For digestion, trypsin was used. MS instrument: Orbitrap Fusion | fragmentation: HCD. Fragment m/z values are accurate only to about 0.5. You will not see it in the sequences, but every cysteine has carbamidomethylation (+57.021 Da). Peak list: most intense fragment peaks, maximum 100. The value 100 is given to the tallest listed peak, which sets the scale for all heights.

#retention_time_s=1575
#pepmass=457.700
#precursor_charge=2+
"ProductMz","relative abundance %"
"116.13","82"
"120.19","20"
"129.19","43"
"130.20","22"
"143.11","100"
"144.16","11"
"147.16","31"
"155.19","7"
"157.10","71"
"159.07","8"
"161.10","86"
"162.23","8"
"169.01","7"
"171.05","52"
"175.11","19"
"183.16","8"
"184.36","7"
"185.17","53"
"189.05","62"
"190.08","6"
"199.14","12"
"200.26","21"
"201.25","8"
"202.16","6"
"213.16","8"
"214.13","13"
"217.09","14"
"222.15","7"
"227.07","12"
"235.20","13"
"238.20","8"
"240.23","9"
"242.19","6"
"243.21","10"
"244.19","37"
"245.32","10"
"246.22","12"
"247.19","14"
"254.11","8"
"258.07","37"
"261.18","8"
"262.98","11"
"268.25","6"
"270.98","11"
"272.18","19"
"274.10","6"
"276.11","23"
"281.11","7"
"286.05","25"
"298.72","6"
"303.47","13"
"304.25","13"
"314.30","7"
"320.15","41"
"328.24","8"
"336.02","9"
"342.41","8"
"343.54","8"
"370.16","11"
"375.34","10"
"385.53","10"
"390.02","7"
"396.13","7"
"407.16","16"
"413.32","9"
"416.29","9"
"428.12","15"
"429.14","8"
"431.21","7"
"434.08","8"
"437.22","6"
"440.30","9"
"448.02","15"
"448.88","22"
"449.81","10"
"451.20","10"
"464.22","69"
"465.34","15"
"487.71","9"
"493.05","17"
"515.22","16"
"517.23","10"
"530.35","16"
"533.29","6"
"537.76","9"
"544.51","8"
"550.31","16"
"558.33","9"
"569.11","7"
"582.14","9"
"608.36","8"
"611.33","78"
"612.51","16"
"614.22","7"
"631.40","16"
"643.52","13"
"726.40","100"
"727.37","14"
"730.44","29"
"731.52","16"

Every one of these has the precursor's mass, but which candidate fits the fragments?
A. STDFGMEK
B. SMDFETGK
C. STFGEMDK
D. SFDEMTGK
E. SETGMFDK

A. Matching b and y ions: 9 for A, 2 for B, 5 for C, 2 for D and 5 for E.

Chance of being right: 0.99
Assigned peaks:
| m/z | ion |
|---|---|
| 726.40 | y6 |
| 161.10 | a2 |
| 611.33 | y5 |
| 464.22 | y4 |
| 189.05 | b2 |
| 171.05 | b2-H2O |
| 129.19 | y1-H2O |
| 147.16 | y1 |
| 286.05 | b3-H2O |
| 276.11 | a3 or y2 |
| 448.88 | prec-H2O(2+) |
| 120.19 | F immonium |
| 407.16 | y3 |
| 612.51 | y5 iso1 |
| 465.34 | y4 iso1 |
| 727.37 | y6 iso1 |
| 451.20 | b4 |